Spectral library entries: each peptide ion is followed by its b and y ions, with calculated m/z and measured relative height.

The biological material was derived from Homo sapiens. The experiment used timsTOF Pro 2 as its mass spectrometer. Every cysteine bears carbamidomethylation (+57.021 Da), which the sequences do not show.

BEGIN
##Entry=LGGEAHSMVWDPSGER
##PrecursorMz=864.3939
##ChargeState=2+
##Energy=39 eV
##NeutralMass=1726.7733
pico m/z 361.183, int. 100 y3+
pico m/z 545.268, int. 41 y5+
pico m/z 565.273, int. 20 b6+
pico m/z 652.305, int. 20 b7+
pico m/z 660.295, int. 22 y6+
pico m/z 783.345, int. 45 b8+
pico m/z 846.374, int. 73 y7+
pico m/z 882.414, int. 43 b9+
pico m/z 1163.515, int. 71 y10+
pico m/z 1183.520, int. 90 b11+
END

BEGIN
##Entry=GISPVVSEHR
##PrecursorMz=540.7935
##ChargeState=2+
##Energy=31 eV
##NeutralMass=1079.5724
pico m/z 258.145, int. 9 b3+
pico m/z 312.178, int. 37 y2+
pico m/z 355.198, int. 7 b4+
pico m/z 441.220, int. 12 y3+
pico m/z 454.266, int. 5 b5+
pico m/z 528.253, int. 54 y4+
pico m/z 553.334, int. 2 b6+
pico m/z 627.321, int. 100 y5+
pico m/z 726.389, int. 38 y6+
pico m/z 823.442, int. 51 y7+
pico m/z 910.474, int. 21 y8+
END

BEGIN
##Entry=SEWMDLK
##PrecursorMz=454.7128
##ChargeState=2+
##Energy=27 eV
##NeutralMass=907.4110
pico m/z 260.197, int. 73 y2+
pico m/z 375.224, int. 100 y3+
pico m/z 403.161, int. 39 b3+
pico m/z 506.264, int. 88 y4+
pico m/z 692.344, int. 76 y5+
pico m/z 821.386, int. 18 y6+
END

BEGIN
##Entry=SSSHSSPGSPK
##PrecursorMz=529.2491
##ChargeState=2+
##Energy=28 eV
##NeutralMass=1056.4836
pico m/z 244.166, int. 53 y2+
pico m/z 399.162, int. 57 b4+
pico m/z 485.272, int. 16 y5+
pico m/z 486.194, int. 68 b5+
pico m/z 572.304, int. 100 y6+
pico m/z 573.226, int. 32 b6+
pico m/z 659.336, int. 64 y7+
pico m/z 727.301, int. 29 b8+
pico m/z 796.395, int. 27 y8+
pico m/z 814.333, int. 31 b9+
pico m/z 883.427, int. 13 y9+
END

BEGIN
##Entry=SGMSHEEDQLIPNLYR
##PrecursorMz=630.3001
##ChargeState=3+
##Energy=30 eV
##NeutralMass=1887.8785
pico m/z 331.685, int. 15 y5++
pico m/z 338.182, int. 4 y2+
pico m/z 363.133, int. 7 b4+
pico m/z 388.227, int. 5 y6++
pico m/z 437.156, int. 5 b8++
pico m/z 451.266, int. 4 y3+
pico m/z 500.192, int. 5 b5+
pico m/z 501.185, int. 12 b9++
pico m/z 557.727, int. 13 b10++
pico m/z 565.309, int. 8 y4+
pico m/z 566.311, int. 7 y9++
pico m/z 614.269, int. 4 b11++
pico m/z 629.235, int. 9 b6+
pico m/z 662.362, int. 100 y5+
pico m/z 758.277, int. 4 b7+
pico m/z 775.446, int. 12 y6+
pico m/z 776.359, int. 4 b14++
pico m/z 873.304, int. 7 b8+
pico m/z 888.530, int. 6 y7+
pico m/z 1001.363, int. 13 b9+
pico m/z 1114.447, int. 19 b10+
pico m/z 1227.531, int. 4 b11+
END

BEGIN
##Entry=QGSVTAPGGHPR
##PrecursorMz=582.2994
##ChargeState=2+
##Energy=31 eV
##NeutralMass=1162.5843
pico m/z 272.172, int. 22 y2+
pico m/z 273.119, int. 48 b3+
pico m/z 372.188, int. 35 b4+
pico m/z 466.252, int. 46 y4+
pico m/z 523.274, int. 38 y5+
pico m/z 544.273, int. 11 b6+
pico m/z 620.326, int. 100 y6+
pico m/z 691.363, int. 25 y7+
pico m/z 792.411, int. 40 y8+
pico m/z 891.480, int. 36 y9+
pico m/z 978.512, int. 11 y10+
pico m/z 1035.533, int. 52 y11+
END

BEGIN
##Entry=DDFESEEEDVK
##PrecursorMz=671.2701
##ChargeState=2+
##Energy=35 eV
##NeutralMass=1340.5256
pico m/z 231.061, int. 15 b2+
pico m/z 246.181, int. 20 y2+
pico m/z 361.208, int. 7 y3+
pico m/z 378.130, int. 49 b3+
pico m/z 490.251, int. 20 y4+
pico m/z 507.172, int. 35 b4+
pico m/z 619.293, int. 37 y5+
pico m/z 748.336, int. 56 y6+
pico m/z 835.368, int. 100 y7+
pico m/z 964.411, int. 30 y8+
pico m/z 1096.359, int. 16 b9+
pico m/z 1111.479, int. 15 y9+
END

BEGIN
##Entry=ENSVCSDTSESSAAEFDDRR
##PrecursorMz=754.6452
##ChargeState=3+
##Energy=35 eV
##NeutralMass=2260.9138
pico m/z 331.220, int. 14 y2+
pico m/z 430.193, int. 51 b4+
pico m/z 446.247, int. 58 y3+
pico m/z 454.715, int. 63 y7++
pico m/z 490.233, int. 64 y8++
pico m/z 533.749, int. 36 y9++
pico m/z 590.224, int. 25 b5+
pico m/z 685.303, int. 76 y12++
pico m/z 735.826, int. 82 y13++
pico m/z 793.340, int. 96 y14++
pico m/z 836.856, int. 52 y15++
pico m/z 837.385, int. 69 y6+
pico m/z 916.871, int. 100 y16++
pico m/z 966.405, int. 43 y17++
pico m/z 1009.921, int. 54 y18++
END

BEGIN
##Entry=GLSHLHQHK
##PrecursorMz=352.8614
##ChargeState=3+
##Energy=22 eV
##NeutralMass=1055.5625
pico m/z 284.172, int. 38 y2+
pico m/z 331.690, int. 53 y5++
pico m/z 395.204, int. 27 b4+
pico m/z 400.220, int. 49 y6++
pico m/z 412.230, int. 19 y3+
pico m/z 443.736, int. 55 y7++
pico m/z 500.278, int. 100 y8++
pico m/z 549.289, int. 8 y4+
pico m/z 645.347, int. 29 b6+
pico m/z 662.373, int. 29 y5+
END

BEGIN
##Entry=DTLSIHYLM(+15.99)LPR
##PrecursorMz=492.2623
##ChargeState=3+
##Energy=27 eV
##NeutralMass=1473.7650
pico m/z 217.082, int. 49 b2+
pico m/z 323.191, int. 67 y5++
pico m/z 385.256, int. 86 y3+
pico m/z 473.252, int. 87 y7++
pico m/z 529.794, int. 58 y8++
pico m/z 530.282, int. 55 b5+
pico m/z 532.291, int. 94 y4+
pico m/z 573.310, int. 80 y9++
pico m/z 629.852, int. 100 y10++
pico m/z 645.375, int. 94 y5+
pico m/z 808.439, int. 40 y6+
pico m/z 945.497, int. 13 y7+
END

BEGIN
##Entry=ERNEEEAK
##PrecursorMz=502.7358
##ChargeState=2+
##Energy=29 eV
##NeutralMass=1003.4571
pico m/z 347.193, int. 24 y3+
pico m/z 529.237, int. 66 b4+
pico m/z 658.279, int. 93 b5+
pico m/z 719.321, int. 56 y6+
pico m/z 787.322, int. 24 b6+
pico m/z 858.359, int. 100 b7+
END

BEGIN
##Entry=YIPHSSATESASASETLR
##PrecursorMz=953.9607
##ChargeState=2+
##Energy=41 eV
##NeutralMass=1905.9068
pico m/z 277.155, int. 100 b2+
pico m/z 598.298, int. 23 b5+
pico m/z 763.394, int. 87 y7+
pico m/z 834.432, int. 74 y8+
pico m/z 921.464, int. 57 y9+
pico m/z 1050.506, int. 77 y10+
pico m/z 1144.527, int. 85 b11+
END

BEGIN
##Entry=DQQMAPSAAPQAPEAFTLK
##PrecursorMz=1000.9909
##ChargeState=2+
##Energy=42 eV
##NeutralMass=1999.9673
pico m/z 372.151, int. 81 b3+
pico m/z 503.192, int. 42 b4+
pico m/z 574.229, int. 100 b5+
pico m/z 805.445, int. 69 y7+
pico m/z 900.388, int. 19 b9+
pico m/z 1101.594, int. 46 y10+
pico m/z 1172.631, int. 21 y11+
pico m/z 1427.753, int. 46 y14+
END

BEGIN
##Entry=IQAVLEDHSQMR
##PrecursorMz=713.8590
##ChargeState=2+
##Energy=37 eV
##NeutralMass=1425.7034
pico m/z 242.150, int. 62 b2+
pico m/z 306.159, int. 47 y2+
pico m/z 313.187, int. 48 b3+
pico m/z 412.255, int. 39 b4+
pico m/z 434.218, int. 38 y3+
pico m/z 521.250, int. 9 y4+
pico m/z 525.340, int. 19 b5+
pico m/z 658.309, int. 45 y5+
pico m/z 769.409, int. 40 b7+
pico m/z 773.336, int. 100 y6+
pico m/z 902.378, int. 36 y7+
pico m/z 1015.463, int. 22 y8+
pico m/z 1114.531, int. 19 y9+
pico m/z 1185.568, int. 19 y10+
pico m/z 1313.627, int. 45 y11+
END